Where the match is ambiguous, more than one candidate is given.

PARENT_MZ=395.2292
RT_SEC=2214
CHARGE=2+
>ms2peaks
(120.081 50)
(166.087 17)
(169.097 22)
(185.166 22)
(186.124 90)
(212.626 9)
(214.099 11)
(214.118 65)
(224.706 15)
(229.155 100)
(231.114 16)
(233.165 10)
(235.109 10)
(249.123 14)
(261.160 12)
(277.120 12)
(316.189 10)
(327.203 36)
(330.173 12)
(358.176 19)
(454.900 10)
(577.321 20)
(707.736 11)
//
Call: NVIFSPL (90%)
Elemental formula: C38H60N8O10 | Calculated monoisotopic mass: 788.4432 Da | Intensity explained: 65% | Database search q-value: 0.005 | Neutral mass: 788.444 Da | Residues the ladder does not order: N1-V2, P6-L7
Ion assignments: 229.155 -> y2, 186.124 -> a2, 214.118 -> b2, 120.081 -> imm(F), 327.203 -> b3, 261.160 -> internal IF, 235.109 -> internal FS, 233.165 -> internal IF-CO, 316.189 -> y3

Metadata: Sample from Homo sapiens. The sample: material: serum; clinical group: HLA-conferred type 1 diabetes risk; time: time of delivery. The proteins underwent trypsin digestion. Acquisition details: instrument Q Exactive HF, fragmentation HCD.